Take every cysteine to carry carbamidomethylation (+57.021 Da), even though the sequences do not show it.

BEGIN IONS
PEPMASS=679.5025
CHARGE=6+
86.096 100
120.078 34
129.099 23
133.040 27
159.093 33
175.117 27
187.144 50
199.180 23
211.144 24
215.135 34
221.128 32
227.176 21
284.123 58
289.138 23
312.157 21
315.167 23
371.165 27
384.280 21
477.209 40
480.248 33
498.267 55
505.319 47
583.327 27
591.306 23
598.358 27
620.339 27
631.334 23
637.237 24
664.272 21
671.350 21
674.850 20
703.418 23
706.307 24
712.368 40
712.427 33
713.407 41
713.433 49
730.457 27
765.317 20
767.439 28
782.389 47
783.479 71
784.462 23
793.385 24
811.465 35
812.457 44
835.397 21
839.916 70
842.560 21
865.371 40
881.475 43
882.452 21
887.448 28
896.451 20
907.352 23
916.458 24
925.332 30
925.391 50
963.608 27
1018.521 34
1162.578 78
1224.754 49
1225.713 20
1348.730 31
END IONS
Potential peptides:
#1 KCPDYTCPITFSSPADITILLDGSASVGSHNFDTTKR - 90%
Modified residues: only the fixed ones
Formula: C176H275N47O60S2
Calculated monoisotopic mass: 4070.9354 Da
Matched intensity: 45%
Cleavages seen: 16 of 36
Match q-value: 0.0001
Source protein: Collagen alpha-1(VI) chain (COL6A1, P12109)
Organism: Homo sapiens
Precursor neutral mass: 4070.971 Da
Ion assignments: immonium L/I at 86.096, y10 at 1162.578, y16++ at 839.916, PAD internal at 284.123, PADIT internal at 498.267, y15++ at 782.389, y4 at 505.319, y7 at 881.475, PDYT internal at 477.209, y8 at 1018.521, y12 at 1348.730, b7 at 925.332, y17-H2O++ at 887.448, y6 at 767.439, y1 at 175.117, SPAD internal at 371.165, y5 at 620.339, PDYTC internal at 637.237, b7-H2O at 907.352, b2 at 289.138, ASVG internal at 315.167, y11++ at 631.334, b5 at 664.272, b6 at 765.317, y12++ at 674.850, y17++ at 896.451

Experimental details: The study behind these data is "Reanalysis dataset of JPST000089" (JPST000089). Species of origin: Homo sapiens. Sample conditions: strain: TIG-120; material: dermal fibroblast cells. The proteins were cleaved with trypsin. Spectra were acquired on TripleTOF 5600.